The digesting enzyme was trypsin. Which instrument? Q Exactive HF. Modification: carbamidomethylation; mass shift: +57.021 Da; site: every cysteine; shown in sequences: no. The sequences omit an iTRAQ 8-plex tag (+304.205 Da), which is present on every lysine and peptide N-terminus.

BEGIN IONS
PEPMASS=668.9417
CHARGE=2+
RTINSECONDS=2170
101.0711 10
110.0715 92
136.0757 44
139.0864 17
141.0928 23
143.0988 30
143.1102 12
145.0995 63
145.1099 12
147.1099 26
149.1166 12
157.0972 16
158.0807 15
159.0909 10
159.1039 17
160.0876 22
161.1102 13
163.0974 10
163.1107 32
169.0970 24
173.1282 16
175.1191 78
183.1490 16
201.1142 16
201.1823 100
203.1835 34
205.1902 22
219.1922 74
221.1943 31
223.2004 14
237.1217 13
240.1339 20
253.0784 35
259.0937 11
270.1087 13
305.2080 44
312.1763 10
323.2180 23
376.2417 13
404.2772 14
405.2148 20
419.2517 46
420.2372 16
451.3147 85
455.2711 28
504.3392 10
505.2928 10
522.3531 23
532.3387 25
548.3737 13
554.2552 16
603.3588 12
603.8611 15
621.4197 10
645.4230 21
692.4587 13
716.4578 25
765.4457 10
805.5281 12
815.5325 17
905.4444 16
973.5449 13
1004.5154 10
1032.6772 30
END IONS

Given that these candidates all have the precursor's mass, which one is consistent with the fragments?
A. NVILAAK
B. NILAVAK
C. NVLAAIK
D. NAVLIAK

Result: B, NILAVAK. Matches among the b and y ions: 4 for A, 9 for B, 2 for C and 4 for D.

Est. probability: 98%
Matched peaks: 451.31 (y1+); 522.35 (y2+); 621.42 (y3+); 692.46 (y4+); 419.25 (b1+); 532.34 (b2+); 645.42 (b3+); 716.46 (b4+); 815.53 (b5+); 504.34 (a2+)